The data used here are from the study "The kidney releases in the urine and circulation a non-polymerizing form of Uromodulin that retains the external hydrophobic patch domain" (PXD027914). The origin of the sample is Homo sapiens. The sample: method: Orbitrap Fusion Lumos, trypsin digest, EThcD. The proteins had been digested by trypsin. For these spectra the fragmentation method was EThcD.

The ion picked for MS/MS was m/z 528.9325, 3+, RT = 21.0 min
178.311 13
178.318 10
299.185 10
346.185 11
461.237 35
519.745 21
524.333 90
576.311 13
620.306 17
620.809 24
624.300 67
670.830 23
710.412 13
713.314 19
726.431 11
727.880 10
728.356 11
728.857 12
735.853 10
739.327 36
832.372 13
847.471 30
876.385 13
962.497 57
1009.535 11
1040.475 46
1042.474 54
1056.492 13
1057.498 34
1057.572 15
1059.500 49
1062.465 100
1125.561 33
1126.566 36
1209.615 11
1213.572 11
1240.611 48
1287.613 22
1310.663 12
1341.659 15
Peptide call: VETNYDHWKPAPK (confident)
Formula: C73H105N19O21; Monoisotopic mass: 1583.7732 Da; Error: +1.5 ppm; Cleavages seen: 9 of 12; Species: Homo sapiens; Precursor neutral mass: 1583.776 Da
Marked peaks: 299.19 (z3+); 346.19 (c3-H+); 461.24 (c4+); 524.33 (z5+); 620.31 (z10++); 620.81 (z10++ isotope); 624.30 (c5+); 670.83 (z11++); 710.41 (z6+); 726.43 (y6+); 728.36 (c12++); 728.86 (c12++ isotope); 739.33 (c6+); 847.47 (z7+); 876.39 (c7+); 962.50 (z8+); 1062.47 (c8+); 1125.56 (z9+); 1126.57 (z9+H+); 1240.61 (z10+H+); 1287.61 (c10+); 1341.66 (z11+H+)